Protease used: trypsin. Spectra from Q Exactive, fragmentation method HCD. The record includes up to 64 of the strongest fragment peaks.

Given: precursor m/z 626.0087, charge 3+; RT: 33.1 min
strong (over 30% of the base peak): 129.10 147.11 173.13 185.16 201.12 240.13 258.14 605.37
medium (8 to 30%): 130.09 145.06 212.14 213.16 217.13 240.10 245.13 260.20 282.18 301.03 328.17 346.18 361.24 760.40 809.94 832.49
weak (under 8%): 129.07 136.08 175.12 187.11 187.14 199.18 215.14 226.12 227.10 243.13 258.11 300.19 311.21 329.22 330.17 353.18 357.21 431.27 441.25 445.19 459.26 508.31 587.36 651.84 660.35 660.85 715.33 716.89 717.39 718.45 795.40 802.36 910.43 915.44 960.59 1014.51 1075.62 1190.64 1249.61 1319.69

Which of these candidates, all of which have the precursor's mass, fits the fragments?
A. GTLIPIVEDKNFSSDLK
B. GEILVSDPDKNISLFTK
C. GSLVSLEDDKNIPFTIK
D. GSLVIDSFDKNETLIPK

C, which is GSLVSLEDDKNIPFTIK.

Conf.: confident
Assignments:
- y1-H2O, 129.10
- y1-NH3, 130.09
- b2, 145.06
- y1, 147.11
- internal-SL-CO, 173.13
- internal-LV-CO, 185.16
- internal-VS, 187.11
- internal-TI-CO, 187.14
- internal-SL, 201.12
- internal-LV, 213.16
- internal-TI, 215.14
- internal-PF-CO, 217.13
- b3-H2O, 240.13
- internal-LE, 243.13
- internal-PF, 245.13
- b3, 258.14
- y2, 260.20
- internal-SLV-H2O, 282.18
- internal-SLV, 300.19
- internal-PFT-H2O, 328.17
- a4, 329.22
- internal-SLE, 330.17
- internal-PFT, 346.18
- b4, 357.21
- y3, 361.24
- internal-SLED, 445.19
- internal-IPFT, 459.26
- y4, 508.31
- y5-H2O, 587.36
- y5, 605.37
- y11^2+, 660.35
- y11^2+ isotope, 660.85
- y12^2+, 716.89
- y12^2+ isotope, 717.39
- y6, 718.45
- y13^2+, 760.40
- y14^2+, 809.94
- y7, 832.49
- y8, 960.59
- y9, 1075.62
- y10, 1190.64
- y11, 1319.69